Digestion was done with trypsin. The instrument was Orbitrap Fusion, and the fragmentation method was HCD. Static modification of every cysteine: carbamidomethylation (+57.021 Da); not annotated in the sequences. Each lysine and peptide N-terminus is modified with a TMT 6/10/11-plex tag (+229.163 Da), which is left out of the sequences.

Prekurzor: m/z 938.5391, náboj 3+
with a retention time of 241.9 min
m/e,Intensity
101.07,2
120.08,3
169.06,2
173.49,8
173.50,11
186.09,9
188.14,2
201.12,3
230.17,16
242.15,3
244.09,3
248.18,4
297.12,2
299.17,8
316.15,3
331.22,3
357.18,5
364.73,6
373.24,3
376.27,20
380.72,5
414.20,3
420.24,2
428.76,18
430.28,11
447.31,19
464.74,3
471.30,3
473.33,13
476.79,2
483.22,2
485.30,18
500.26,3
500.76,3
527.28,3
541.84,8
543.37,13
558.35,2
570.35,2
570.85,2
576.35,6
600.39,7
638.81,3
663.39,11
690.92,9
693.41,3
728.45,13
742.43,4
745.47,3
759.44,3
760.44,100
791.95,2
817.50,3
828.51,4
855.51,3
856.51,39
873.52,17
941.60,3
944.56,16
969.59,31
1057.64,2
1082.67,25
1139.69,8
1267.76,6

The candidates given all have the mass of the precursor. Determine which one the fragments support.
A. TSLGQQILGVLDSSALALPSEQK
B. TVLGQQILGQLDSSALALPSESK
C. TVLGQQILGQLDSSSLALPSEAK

Result: C, TVLGQQILGQLDSSSLALPSEAK. Matching b and y ions: 2 for A, 11 for B and 19 for C.

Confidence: 99%
Interpreted peaks: 376.27 [y1] | 447.31 [y2] | 576.35 [y3] | 663.39 [y4] | 760.44 [y5] | 380.72 [y5^2+] | 873.52 [y6] | 944.56 [y7] | 1057.64 [y8] | 331.22 [b1] | 430.28 [b2] | 543.37 [b3] | 600.39 [b4] | 728.45 [b5] | 856.51 [b6] | 969.59 [b7] | 1082.67 [b8] | 1139.69 [b9] | 1267.76 [b10] | 558.35 [y3-H2O] | 742.43 [y5-H2O] | 855.51 [y6-H2O] | 828.51 [a6] | 941.60 [a7] | 186.09 [int. GQ] | 201.12 [int. SL] | 242.15 [int. QI] | 299.17 [int. LGQ] | 316.15 [int. LDS] | 357.18 [int. QLD] | 414.20 [int. GQLD] | 101.07 [imm(Q)] | 230.17 [tag ion]